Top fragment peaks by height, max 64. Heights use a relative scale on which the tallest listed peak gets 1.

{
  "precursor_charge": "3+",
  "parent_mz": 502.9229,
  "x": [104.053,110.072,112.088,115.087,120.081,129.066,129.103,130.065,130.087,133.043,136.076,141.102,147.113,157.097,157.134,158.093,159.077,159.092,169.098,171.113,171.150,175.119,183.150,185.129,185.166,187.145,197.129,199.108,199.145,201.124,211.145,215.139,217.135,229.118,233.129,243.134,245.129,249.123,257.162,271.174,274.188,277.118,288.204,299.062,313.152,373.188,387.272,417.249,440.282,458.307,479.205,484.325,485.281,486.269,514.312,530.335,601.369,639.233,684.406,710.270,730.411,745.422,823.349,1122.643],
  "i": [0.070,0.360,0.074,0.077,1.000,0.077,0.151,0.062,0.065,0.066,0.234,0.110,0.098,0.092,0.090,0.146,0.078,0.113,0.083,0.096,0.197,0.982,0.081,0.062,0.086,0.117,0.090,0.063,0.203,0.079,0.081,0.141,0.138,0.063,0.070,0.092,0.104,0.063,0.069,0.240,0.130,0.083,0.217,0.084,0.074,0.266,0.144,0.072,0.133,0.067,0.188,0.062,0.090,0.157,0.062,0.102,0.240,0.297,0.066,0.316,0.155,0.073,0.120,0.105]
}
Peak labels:
| m/z | ion |
|---|---|
| 175.119 | y(1) |
| 479.205 | y(4) |
| 639.233 | y(5) |
| 710.270 | y(6) |
| 823.349 | y(7) |
| 199.145 | b(2) |
| 684.406 | b(6) |
| 158.093 | y(1)-NH3 |
| 171.150 | a(2) |
| 373.188 | int PFQ |
| 486.269 | int IPFQ |
| 112.088 | immonium R-NH3 |
| 120.081 | immonium F |
| 133.043 | immonium C(cam) |
Interpretation: VVIPFQIAC[+57.0215]GSC[+57.0215]R, very strong
PTMs: carbamidomethylation on C9 and carbamidomethylation on C12 | Elemental formula: C65H107N19O18S2 | Theoretical neutral mass: 1505.7483 Da | Explained intensity: 43% | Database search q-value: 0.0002 | Protein: Formaldehyde dismutase (fdm1, A0ABY3YVS7) | Protein's organism: Streptomyces rimosus

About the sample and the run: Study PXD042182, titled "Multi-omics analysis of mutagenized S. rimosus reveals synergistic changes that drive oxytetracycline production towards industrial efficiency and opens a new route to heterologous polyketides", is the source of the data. The sample is from Streptomyces rimosus subsp. rimosus. Recorded for this sample: material: cells. The protease here was trypsin. MS instrument: Q Exactive HF. Fragments with a clear isotope pattern were recalculated as singly charged ions.